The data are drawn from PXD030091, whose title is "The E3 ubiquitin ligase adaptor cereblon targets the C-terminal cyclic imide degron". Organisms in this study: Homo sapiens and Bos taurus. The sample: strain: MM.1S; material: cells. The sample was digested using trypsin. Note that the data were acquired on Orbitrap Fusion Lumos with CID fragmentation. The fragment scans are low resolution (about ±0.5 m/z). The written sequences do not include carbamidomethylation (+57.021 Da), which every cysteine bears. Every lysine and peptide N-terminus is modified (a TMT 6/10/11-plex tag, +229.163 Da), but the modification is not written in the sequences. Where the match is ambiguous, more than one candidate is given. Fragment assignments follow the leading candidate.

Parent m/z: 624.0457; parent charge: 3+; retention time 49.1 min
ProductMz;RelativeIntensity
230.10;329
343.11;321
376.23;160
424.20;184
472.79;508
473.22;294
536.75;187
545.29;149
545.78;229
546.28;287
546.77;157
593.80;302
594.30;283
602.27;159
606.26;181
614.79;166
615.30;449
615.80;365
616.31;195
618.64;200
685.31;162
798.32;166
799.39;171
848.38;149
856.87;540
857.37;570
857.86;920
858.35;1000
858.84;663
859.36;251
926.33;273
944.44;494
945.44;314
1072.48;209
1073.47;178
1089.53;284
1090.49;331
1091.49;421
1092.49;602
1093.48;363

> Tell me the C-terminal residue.
Lysine (K).

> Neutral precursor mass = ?
1869.115 Da = 3 × (m/z − 1.00728).

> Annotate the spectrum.
343.11 -> b4(2+); 376.23 -> y1; 424.20 -> b2; 472.79 -> y4(2+); 536.75 -> y5(2+); 593.80 -> y6(2+); 685.31 -> b4; 798.32 -> b5; 926.33 -> b6; 944.44 -> y4; 945.44 -> y4 M+1; 1072.48 -> y5; 1073.47 -> y5 M+1

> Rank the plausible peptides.
GHFNIQPNKK (98%)

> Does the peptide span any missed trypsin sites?
Count: 1. Location: after K9.

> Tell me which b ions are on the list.
b2, b4, b5 and b6.